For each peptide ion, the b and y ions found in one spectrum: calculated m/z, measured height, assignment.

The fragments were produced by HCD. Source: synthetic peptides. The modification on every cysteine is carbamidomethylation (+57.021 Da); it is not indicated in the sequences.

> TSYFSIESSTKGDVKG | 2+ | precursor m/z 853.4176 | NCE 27
picco 189.09 int. 16 = b2
picco 204.13 int. 53 = y2
picco 303.20 int. 60 = y3
picco 352.15 int. 50 = b3
picco 475.25 int. 20 = y5
picco 499.22 int. 19 = b4
picco 560.80 int. 4 = y11 2+
picco 586.25 int. 12 = b5
picco 603.35 int. 9 = y6
picco 604.31 int. 14 = y12 2+
picco 677.85 int. 39 = y13 2+
picco 699.33 int. 7 = b6
picco 702.32 int. 5 = b13 2+
picco 704.39 int. 14 = y7
picco 759.38 int. 55 = y14 2+
picco 791.43 int. 22 = y8
picco 802.89 int. 10 = y15 2+
picco 815.90 int. 3 = b15 2+
picco 828.38 int. 5 = b7
picco 878.46 int. 63 = y9
picco 1007.50 int. 97 = y10
picco 1120.58 int. 43 = y11
picco 1207.62 int. 100 = y12
picco 1288.61 int. 4 = b12
picco 1354.68 int. 39 = y13
picco 1403.63 int. 49 = b13
picco 1502.70 int. 25 = b14
picco 1517.75 int. 6 = y14

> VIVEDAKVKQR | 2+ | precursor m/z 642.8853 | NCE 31
picco 175.12 int. 11 = y1
picco 213.16 int. 47 = b2
picco 303.18 int. 5 = y2
picco 312.23 int. 11 = b3
picco 365.24 int. 3 = y6 2+
picco 422.75 int. 11 = y7 2+
picco 431.27 int. 13 = y3
picco 441.27 int. 3 = b4
picco 487.27 int. 16 = y8 2+
picco 530.34 int. 16 = y4
picco 536.81 int. 100 = y9 2+
picco 556.30 int. 5 = b5
picco 593.35 int. 29 = y10 2+
picco 658.44 int. 11 = y5
picco 729.47 int. 21 = y6
picco 755.43 int. 3 = b7
picco 844.50 int. 21 = y7
picco 854.50 int. 5 = b8
picco 973.54 int. 37 = y8
picco 1072.61 int. 53 = y9

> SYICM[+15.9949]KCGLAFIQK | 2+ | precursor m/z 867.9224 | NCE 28
picco 147.11 int. 29 = y1
picco 251.10 int. 55 = b2
picco 275.17 int. 73 = y2
picco 364.19 int. 40 = b3
picco 388.26 int. 42 = y3
picco 535.32 int. 41 = y4
picco 600.76 int. 22 = b10 2+
picco 606.36 int. 21 = y5
picco 674.30 int. 40 = b11 2+
picco 686.33 int. 67 = y11 2+
picco 742.87 int. 100 = y12 2+
picco 776.47 int. 27 = y7
picco 936.50 int. 66 = y8
picco 1064.59 int. 52 = y9
picco 1129.48 int. 28 = b9
picco 1200.52 int. 21 = b10
picco 1347.59 int. 34 = b11
picco 1371.66 int. 45 = y11
picco 1460.67 int. 38 = b12

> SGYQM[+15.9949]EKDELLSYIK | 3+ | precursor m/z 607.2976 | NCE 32
picco 145.06 int. 48 = b2
picco 147.11 int. 61 = y1
picco 260.20 int. 45 = y2
picco 308.12 int. 22 = b3
picco 312.19 int. 6 = y5 2+
picco 423.26 int. 28 = y3
picco 436.18 int. 8 = b4
picco 478.19 int. 14 = b8 2+
picco 510.29 int. 100 = y4
picco 542.72 int. 11 = b9 2+
picco 554.82 int. 14 = y9 2+
picco 583.22 int. 5 = b5
picco 599.26 int. 6 = b10 2+
picco 619.34 int. 2 = y10 2+
picco 623.38 int. 94 = y5
picco 655.80 int. 5 = b11 2+
picco 692.86 int. 73 = y11 2+
picco 699.32 int. 2 = b12 2+
picco 712.26 int. 6 = b6
picco 736.46 int. 42 = y6
picco 756.88 int. 54 = y12 2+
picco 838.42 int. 56 = y13 2+
picco 865.50 int. 20 = y7
picco 866.93 int. 61 = y14 2+
picco 955.38 int. 12 = b8
picco 980.53 int. 35 = y8
picco 1084.43 int. 22 = b9
picco 1108.62 int. 12 = y9
picco 1197.51 int. 8 = b10
picco 1237.67 int. 11 = y10
picco 1310.59 int. 2 = b11
picco 1384.70 int. 4 = y11

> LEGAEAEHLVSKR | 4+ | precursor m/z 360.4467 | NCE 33
picco 175.12 int. 56 = y1
picco 195.63 int. 2 = y3 2+
picco 243.13 int. 14 = b2
picco 300.16 int. 10 = b3
picco 301.70 int. 3 = y5 2+
picco 303.21 int. 9 = y2
picco 370.23 int. 84 = y6 2+
picco 371.19 int. 2 = b4
picco 390.25 int. 63 = y3
picco 434.75 int. 13 = y7 2+
picco 470.27 int. 39 = y8 2+
picco 489.31 int. 100 = y4
picco 534.79 int. 24 = y9 2+
picco 570.31 int. 5 = y10 2+
picco 598.82 int. 4 = y11 2+
picco 602.40 int. 99 = y5
picco 739.46 int. 29 = y6
picco 868.50 int. 8 = y7
picco 939.54 int. 4 = y8